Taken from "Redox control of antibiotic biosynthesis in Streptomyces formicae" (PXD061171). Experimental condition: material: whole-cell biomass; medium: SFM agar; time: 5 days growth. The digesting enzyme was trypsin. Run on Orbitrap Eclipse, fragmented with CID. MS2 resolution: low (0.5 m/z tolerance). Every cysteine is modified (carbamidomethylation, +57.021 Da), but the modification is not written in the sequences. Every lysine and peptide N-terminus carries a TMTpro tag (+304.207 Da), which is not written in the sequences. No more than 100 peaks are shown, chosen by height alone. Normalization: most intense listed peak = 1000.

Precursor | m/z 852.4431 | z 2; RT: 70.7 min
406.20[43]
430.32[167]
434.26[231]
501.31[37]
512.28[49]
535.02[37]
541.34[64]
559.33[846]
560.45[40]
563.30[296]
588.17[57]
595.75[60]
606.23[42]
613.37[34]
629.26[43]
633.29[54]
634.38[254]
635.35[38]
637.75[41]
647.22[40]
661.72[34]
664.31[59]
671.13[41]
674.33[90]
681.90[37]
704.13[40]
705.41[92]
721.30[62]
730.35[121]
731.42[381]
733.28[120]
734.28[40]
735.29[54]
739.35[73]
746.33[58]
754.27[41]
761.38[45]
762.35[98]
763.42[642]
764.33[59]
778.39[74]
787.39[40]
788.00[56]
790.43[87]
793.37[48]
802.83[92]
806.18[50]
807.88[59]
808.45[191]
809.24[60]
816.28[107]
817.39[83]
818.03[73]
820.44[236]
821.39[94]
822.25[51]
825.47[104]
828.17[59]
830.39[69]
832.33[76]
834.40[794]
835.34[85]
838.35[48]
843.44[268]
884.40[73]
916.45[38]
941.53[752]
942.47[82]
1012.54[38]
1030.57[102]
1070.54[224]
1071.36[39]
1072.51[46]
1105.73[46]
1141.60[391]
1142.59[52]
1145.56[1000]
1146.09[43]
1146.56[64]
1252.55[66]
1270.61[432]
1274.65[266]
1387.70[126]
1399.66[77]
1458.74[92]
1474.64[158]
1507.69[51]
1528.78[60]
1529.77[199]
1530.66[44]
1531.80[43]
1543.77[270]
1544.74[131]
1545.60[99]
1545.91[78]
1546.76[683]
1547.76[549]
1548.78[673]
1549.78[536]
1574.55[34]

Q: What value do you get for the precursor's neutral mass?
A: 1702.872 Da, the result of (m/z minus 1.00728) times 2.

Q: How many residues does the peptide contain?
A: Residue count: 13.

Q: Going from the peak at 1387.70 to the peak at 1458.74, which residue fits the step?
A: The residue mass of alanine (A) is 71.04, which matches the gap of 71.04.

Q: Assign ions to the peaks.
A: a1 = 406.20, y4 = 430.32, b1 = 434.26, y5-H2O = 541.34, y5 = 559.33, y5 iso1 = 560.45, b2 = 563.30, b3 = 634.38, b3 iso1 = 635.35, y6 = 674.33, b4 = 763.42, b4 iso1 = 764.33, y7 = 787.39, b5 = 820.44, b5 iso1 = 821.39, p-H2O++ = 843.44, y8 = 884.40, y9 = 941.53, y9 iso1 = 942.47, b7-H2O = 1012.54, b7 = 1030.57, y10 = 1070.54, y10 iso1 = 1071.36, y11 = 1141.60, y11 iso1 = 1142.59, b8 = 1145.56, y12-H2O = 1252.55, y12 = 1270.61, b9 = 1274.65, b10 = 1387.70, b11 = 1458.74, b12 = 1529.77, b12 iso1 = 1530.66

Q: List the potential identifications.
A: {"EEAEGPLDELAAR": "99%"}